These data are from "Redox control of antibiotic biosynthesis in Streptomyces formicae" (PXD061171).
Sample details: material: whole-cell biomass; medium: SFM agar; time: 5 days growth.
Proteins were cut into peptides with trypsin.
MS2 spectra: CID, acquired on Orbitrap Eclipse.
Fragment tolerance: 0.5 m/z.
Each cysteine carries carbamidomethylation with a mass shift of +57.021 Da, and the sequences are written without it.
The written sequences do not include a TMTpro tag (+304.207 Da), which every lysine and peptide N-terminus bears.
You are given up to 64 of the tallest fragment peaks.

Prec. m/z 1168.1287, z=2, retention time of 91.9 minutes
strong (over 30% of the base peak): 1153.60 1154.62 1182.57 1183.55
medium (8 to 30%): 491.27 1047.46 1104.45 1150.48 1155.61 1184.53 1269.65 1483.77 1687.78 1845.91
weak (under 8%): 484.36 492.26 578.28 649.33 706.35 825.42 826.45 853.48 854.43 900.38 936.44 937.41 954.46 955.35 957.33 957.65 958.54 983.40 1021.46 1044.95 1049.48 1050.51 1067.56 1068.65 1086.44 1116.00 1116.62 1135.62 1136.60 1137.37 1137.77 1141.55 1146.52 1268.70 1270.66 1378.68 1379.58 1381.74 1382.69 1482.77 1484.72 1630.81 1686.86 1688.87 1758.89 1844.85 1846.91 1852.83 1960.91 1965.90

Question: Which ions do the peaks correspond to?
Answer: y4 484.36 | y8 900.38 | y9 +G 957.65 | y11 +PV 1153.60 | y12 +D 1268.70 | y13 +L 1381.74 | y14 +T 1482.77 | y16 +GF 1686.86 | b2 +AD 491.27 | b3 +S 578.28 | b4 +A 649.33 | b5 +G 706.35 | b6 +F 853.48 | b7 +T 954.46 | b8 +L 1067.56 | b9 +D 1182.57 | b11 +PV 1378.68 | y11-H2O 1135.62 | y11-NH3 1136.60 | b7-H2O 936.44 | b8-H2O 1049.48 | a6 825.42 | a9 1154.62 | b2 isotope 492.26 | b7 isotope 955.35

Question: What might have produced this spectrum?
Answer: ADSAGFTLDPVGSSLELPVR
Confidence: firm, 99%

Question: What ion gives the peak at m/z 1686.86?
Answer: m/z: 1686.86 | Ion: y16 | Description: the last 16 residues (GFTLDPVGSSLELPVR), charge 1+

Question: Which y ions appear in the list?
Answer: y4, y8, y9, y11, y12, y13, y14 and y16.

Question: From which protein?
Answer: Xaa-Pro dipeptidyl-peptidase C-terminal domain-containing protein (KY5_4726c, A0A291QE41), residues 501 to 520.

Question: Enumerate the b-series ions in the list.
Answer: b2, b3, b4, b5, b6, b7, b8, b9 and b11.